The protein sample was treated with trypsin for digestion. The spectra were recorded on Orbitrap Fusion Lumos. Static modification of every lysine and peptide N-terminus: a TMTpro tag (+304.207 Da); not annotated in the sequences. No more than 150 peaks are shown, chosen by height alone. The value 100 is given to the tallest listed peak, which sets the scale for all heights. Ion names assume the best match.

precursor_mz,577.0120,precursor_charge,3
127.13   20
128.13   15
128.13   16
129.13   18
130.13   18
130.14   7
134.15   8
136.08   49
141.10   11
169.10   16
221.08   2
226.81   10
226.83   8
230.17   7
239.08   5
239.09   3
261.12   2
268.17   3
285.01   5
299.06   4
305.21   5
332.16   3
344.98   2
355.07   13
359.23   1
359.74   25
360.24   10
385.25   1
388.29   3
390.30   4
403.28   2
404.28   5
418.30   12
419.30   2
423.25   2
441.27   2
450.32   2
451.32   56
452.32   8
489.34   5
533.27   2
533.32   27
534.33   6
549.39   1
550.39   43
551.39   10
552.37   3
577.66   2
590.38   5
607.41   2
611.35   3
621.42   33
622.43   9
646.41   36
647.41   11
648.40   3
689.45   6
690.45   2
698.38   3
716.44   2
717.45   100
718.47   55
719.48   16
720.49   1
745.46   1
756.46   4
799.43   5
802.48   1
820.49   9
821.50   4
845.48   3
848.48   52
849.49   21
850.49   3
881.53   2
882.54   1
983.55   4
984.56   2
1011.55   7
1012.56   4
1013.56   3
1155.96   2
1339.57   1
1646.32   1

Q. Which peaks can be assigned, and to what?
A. 451.32 [y1], 550.39 [y2], 621.42 [y3], 718.47 [y4], 359.74 [y4^2], 881.53 [y5], 441.27 [y5^2], 418.30 [b1], 533.32 [b2], 646.41 [b3], 717.45 [b4], 848.48 [b5], 1011.55 [b6], 390.30 [a1], 689.45 [a4], 820.49 [a5], 983.55 [a6], 141.10 [internal-PA-28], 169.10 [internal-PA], 261.12 [internal-YP], 268.17 [internal-PAV], 332.16 [internal-YPA], 136.08 [immonium Y], 305.21 [intact tag], 127.13 [tag reporter], 128.13 [tag reporter], 128.13 [tag reporter], 129.13 [tag reporter], 130.13 [tag reporter], 130.14 [tag reporter], 134.15 [tag reporter], 360.24 [y4^2 iso1], 419.30 [b1 iso1], 452.32 [y1 iso1], 534.33 [b2 iso1], 551.39 [y2 iso1], 622.43 [y3 iso1], 647.41 [b3 iso1], 690.45 [a4 iso1], 821.50 [a5 iso1], 849.49 [b5 iso1], 850.49 [b5 iso2], 882.54 [y5 iso1], 1012.56 [b6 iso1], 1013.56 [b6 iso2]

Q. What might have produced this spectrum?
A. IDLAMYPAVK
Estimated confidence: 0.99
Other candidates: none

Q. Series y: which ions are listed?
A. y1, y2, y3, y4 and y5.